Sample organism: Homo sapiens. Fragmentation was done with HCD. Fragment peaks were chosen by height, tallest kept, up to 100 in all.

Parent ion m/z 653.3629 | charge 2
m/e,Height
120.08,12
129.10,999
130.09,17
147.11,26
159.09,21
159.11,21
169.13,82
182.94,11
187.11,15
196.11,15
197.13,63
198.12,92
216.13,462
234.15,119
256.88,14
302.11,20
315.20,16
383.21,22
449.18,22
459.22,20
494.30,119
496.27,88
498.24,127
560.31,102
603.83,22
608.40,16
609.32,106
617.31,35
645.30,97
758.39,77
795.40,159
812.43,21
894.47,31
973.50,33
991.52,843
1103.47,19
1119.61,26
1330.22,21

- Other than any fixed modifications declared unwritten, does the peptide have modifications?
  The answer is no.

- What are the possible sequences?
  VSKPVWDFLSK, probability 99%

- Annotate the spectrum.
  147.11 y1, 234.15 y2, 494.30 y4, 609.32 y5, 795.40 y6, 894.47 y7, 991.52 y8, 496.27 y8 2+, 1119.61 y9, 560.31 y9 2+, 603.83 y10 2+, 187.11 b2, 315.20 b3, 812.43 b7, 129.10 y1-H2O, 130.09 y1-NH3, 216.13 y2-H2O, 973.50 y8-H2O, 159.11 a2, 169.13 internal PV-CO, 197.13 internal PV, 302.11 internal WD, 383.21 internal PVW, 449.18 internal WDF, 498.24 internal PVWD, 645.30 internal PVWDF, 758.39 internal PVWDFL, 120.08 imm F, 159.09 imm W